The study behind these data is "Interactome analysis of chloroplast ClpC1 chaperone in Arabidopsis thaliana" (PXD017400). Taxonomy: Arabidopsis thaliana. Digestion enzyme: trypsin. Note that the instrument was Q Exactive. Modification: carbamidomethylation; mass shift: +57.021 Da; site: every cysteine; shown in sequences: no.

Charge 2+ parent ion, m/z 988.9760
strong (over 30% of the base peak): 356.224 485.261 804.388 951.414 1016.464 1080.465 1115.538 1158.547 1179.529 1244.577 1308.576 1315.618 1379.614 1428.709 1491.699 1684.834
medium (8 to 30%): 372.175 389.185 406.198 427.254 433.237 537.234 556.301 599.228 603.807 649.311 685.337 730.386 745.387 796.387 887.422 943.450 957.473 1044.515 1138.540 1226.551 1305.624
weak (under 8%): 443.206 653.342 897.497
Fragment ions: y4 at 537.234 | y7 +PGL at 804.388 | y8 +M[+15.9949] at 951.414 | y9 +E at 1080.465 | y10 +V at 1179.529 | y11 +E at 1308.576 | y12 +A at 1379.614 | b3 +LEL at 356.224 | b4 +E at 485.261 | b8 at 897.497 | y8-CH4SO at 887.422 | y9-CH4SO at 1016.464 | y10-CH4SO at 1115.538 | y11-CH4SO at 1244.577 | y12-CH4SO at 1315.618 | y13-CH4SO at 1428.709 | int. ELE at 372.175 | int. LELA at 427.254
Peptide candidates:
1) LELELAEVEM[+15.9949]PGLMACR (99%)
Formula: C83H141N21O28S3
Calculated mass: 1975.9417 Da
Precursor error: -2.2 ppm
Neutral mass: 1975.937 Da